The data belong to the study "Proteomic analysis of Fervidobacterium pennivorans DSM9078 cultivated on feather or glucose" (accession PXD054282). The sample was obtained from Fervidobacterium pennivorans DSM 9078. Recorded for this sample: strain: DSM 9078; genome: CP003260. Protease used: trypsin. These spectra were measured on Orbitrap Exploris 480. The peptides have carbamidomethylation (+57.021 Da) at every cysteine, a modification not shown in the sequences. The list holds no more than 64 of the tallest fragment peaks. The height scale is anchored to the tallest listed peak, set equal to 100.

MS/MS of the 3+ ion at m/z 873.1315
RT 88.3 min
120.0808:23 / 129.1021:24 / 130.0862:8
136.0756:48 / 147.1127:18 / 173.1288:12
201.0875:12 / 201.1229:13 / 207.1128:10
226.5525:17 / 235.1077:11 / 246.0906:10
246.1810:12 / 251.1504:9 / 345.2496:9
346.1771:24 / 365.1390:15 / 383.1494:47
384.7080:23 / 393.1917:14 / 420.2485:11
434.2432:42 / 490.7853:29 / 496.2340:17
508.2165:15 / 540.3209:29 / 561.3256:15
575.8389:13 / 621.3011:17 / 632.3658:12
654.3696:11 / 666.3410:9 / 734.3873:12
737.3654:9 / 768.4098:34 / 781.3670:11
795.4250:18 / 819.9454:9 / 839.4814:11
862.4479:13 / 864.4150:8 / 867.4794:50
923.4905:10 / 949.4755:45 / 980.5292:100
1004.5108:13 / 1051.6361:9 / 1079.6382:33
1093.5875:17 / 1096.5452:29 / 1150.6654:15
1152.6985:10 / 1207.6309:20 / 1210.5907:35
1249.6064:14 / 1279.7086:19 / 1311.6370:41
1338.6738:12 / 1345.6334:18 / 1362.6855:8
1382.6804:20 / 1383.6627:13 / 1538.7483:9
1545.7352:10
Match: RLANAQNVLVAEMNLGQYASEVVK (secure, 99%)
Modifications: none | Formula: C113H189N33O36S | Matched intensity: 48% | Bond coverage: 16 of 23 | Protein: 2-oxoacid:ferredoxin oxidoreductase, alpha subunit (Ferpe_1631, H9UDU7) | Species: Fervidobacterium pennivorans
Explained peaks: b8 at 867.48, imm Y at 136.08, b8 2+ at 434.24, b7 at 768.41, b10 at 1079.64, b10 2+ at 540.32, b9 2+ at 490.79, y1-H2O at 129.10, b7 2+ at 384.71, y11 at 1207.63, b12 at 1279.71, y1 at 147.11, y7 at 795.43, y10 at 1093.59, y5 at 561.33, b11 at 1150.67, b11 2+ at 575.84, y6 at 632.37, y2 at 246.18, y12 at 1338.67, int AE at 201.09, y3 2+ at 173.13, b6 at 654.37, a8 at 839.48, int YA at 235.11, int YA-CO at 207.11, int MN at 246.09, y8 at 923.49, y14 at 1538.75, y3 at 345.25, a10 at 1051.64, y1-NH3 at 130.09
Probable second peptide in the scan: VTYATNFSQILDMSR [z=2] - b2 at 201.12, y3 at 393.19, y4 at 508.22, y5 at 621.30, y6 at 734.39, y7 at 862.45, y8 at 949.48, y9 at 1096.55, y10 at 1210.59, y11 at 1311.64, y12 at 1382.68, y13 at 1545.74